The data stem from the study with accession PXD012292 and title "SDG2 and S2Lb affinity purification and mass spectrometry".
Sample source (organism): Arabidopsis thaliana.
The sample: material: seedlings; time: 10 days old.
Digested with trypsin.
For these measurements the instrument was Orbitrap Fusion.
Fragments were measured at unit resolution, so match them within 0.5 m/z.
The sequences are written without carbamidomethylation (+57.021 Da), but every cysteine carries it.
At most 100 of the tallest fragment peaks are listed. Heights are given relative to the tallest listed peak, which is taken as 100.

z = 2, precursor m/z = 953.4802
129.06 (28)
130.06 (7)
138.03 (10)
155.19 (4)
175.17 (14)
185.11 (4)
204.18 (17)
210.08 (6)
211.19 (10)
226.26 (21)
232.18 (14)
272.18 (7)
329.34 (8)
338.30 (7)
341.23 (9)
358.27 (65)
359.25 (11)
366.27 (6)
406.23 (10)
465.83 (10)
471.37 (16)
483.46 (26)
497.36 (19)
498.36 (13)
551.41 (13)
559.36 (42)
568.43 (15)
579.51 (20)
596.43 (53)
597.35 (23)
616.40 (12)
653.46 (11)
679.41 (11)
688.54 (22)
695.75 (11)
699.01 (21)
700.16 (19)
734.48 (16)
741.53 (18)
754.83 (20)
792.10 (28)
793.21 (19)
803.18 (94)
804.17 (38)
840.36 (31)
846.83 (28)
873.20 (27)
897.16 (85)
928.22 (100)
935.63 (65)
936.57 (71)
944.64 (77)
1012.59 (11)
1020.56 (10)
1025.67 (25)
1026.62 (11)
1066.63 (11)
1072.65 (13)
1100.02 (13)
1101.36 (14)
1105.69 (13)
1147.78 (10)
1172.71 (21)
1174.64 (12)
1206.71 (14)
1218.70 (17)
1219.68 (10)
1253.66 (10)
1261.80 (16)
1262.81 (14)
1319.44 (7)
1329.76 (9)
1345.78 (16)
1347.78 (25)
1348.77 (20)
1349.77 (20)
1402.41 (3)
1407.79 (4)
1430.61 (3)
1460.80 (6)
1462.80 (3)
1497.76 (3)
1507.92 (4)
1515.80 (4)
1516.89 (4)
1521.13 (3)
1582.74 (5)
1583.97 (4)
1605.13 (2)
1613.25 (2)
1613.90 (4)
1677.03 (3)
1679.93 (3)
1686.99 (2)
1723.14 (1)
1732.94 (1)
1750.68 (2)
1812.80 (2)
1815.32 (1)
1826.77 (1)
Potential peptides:
  IPLGESHFSHLEPTEGR (confidence 99%)
Modified residues: none
Matched intensity: 29%
Backbone bonds with an ion: 11 of 16
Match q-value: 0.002
Measured neutral mass: 1904.946 Da
Peaks accounted for: y1 +R 175.17 | y2 +G 232.18 | y5 +PTE 559.36 | y6 +E 688.54 | y9 +SHL 1025.67 | y10 +F 1172.71 | y12 2+ +SH 699.01 | y14 +GE 1582.74 | y14 2+ 792.10 | y16 2+ +PL 897.16 | b2 +IP 211.19 | b7 734.48 | b10 +FSH 1105.69 | b11 +L 1218.70 | b12 +E 1347.78 | y13-H2O 1507.92 | b6-H2O 579.51 | b12-H2O 1329.76 | prec-H2O 2+ 944.64 | y9 13C 1026.62 | b11 13C 1219.68 | b12 13C 1348.77